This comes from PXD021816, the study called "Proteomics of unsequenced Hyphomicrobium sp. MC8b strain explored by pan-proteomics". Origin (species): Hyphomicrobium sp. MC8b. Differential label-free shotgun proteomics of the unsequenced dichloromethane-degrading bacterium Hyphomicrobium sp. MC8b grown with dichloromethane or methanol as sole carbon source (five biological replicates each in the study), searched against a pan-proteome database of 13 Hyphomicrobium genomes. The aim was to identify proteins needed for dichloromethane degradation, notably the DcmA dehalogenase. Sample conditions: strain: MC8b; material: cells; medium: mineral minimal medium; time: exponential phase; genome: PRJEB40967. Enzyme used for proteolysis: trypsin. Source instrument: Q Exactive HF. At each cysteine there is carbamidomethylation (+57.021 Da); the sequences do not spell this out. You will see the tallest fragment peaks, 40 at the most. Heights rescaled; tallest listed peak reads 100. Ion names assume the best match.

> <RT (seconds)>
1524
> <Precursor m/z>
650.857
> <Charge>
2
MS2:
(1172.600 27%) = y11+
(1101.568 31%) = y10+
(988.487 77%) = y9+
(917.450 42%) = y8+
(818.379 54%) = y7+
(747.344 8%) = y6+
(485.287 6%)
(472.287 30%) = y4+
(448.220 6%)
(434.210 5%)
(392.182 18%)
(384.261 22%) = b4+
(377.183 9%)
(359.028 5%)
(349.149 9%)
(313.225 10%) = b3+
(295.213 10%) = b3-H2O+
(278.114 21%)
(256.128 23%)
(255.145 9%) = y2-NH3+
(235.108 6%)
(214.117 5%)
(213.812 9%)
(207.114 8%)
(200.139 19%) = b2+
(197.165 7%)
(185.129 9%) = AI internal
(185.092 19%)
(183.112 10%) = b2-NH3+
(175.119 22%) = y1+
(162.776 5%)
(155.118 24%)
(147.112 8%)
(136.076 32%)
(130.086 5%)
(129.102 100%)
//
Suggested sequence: KAIAVACDVTPR, 0.50; or KALAVACDVTPR, 0.50
Observed mass: 1299.699 Da